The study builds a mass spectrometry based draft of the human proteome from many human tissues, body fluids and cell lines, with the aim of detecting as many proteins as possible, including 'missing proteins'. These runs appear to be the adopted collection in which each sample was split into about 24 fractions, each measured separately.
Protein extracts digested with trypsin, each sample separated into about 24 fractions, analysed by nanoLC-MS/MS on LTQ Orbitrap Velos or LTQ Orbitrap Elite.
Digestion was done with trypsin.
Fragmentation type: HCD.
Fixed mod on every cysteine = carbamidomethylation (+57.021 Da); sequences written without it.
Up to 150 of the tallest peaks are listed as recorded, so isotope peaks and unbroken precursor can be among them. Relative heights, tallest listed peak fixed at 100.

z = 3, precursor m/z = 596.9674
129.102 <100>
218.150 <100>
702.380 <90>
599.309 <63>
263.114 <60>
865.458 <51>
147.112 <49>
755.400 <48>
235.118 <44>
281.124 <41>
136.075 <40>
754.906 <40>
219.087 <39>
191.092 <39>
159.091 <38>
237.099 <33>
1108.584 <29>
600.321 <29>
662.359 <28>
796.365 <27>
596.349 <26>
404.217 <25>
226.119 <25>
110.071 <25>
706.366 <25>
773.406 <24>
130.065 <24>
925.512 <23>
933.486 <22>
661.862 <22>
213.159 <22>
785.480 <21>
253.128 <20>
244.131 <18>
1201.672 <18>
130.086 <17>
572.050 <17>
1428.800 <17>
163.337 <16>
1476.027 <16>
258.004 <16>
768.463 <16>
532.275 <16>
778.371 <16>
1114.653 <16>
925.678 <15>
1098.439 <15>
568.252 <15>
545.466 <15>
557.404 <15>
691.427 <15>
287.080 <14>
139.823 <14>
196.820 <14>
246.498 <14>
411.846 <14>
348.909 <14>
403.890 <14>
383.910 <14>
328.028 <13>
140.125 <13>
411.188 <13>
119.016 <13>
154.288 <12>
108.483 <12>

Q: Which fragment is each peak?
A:
| m/z | ion |
|---|---|
| 147.112 | y1 +K |
| 218.150 | y2 +A |
| 404.217 | y4 +AD |
| 532.275 | y5 +Q |
| 702.380 | y7 +GI |
| 865.458 | y8 +Y |
| 1108.584 | y10 +DK |
| 661.862 | y12++ +TL |
| 754.906 | y13++ +W |
| 281.124 | b2 +(+42.01)-TH |
| 568.252 | b4 +WT |
| 796.365 | b6 +LD |
| 129.102 | y1-H2O |
| 130.086 | y1-NH3 |
| 263.114 | b2-H2O |
| 253.128 | a2 |
| 244.131 | int(DK) |
| 110.071 | H immonium |
| 136.075 | Y immonium |
| 159.091 | W immonium |
| 662.359 | y12++ 13C |

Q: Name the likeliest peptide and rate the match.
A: (+42.01)-THWTLDKYGIQADAK
Est. probability: 99%

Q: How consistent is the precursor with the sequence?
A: Since the calculated m/z is 596.9687, the error works out to -2.2 ppm.